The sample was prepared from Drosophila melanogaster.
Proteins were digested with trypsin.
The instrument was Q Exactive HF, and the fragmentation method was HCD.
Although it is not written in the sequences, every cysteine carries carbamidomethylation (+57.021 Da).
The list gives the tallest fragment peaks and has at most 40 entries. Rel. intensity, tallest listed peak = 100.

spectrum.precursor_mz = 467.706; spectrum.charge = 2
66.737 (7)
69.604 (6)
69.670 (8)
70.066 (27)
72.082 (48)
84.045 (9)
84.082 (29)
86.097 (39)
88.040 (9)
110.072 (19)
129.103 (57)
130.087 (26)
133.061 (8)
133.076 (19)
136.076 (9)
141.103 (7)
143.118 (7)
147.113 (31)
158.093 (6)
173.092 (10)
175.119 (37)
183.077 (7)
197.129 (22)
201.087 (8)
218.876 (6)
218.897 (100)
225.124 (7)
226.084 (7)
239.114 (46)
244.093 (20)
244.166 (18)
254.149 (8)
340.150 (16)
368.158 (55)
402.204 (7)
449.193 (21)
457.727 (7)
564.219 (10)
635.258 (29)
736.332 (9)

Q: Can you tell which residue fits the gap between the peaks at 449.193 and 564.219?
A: Gap of 115.026 observed, consistent with residue mass 115.027 for aspartate (D).

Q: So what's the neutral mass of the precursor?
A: Subtract 1.00728 from the m/z and multiply the result by 2: 933.397 Da.

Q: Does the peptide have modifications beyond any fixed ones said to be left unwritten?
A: No, none to report.

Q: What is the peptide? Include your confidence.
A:
1. EAVADCNR - 98%

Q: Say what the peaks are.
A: 72.082 = immonium V | 84.045 = immonium E-H2O | 88.040 = immonium D | 158.093 = y1-NH3 | 173.092 = a2 | 175.119 = y1 | 183.077 = b2-H2O | 201.087 = b2 | 449.193 = y3 | 564.219 = y4 | 635.258 = y5

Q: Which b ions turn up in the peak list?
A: b2.

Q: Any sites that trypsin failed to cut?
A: No.

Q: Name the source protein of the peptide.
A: RE69804p (Tpr2, Q8IGL2), residues 333 to 340.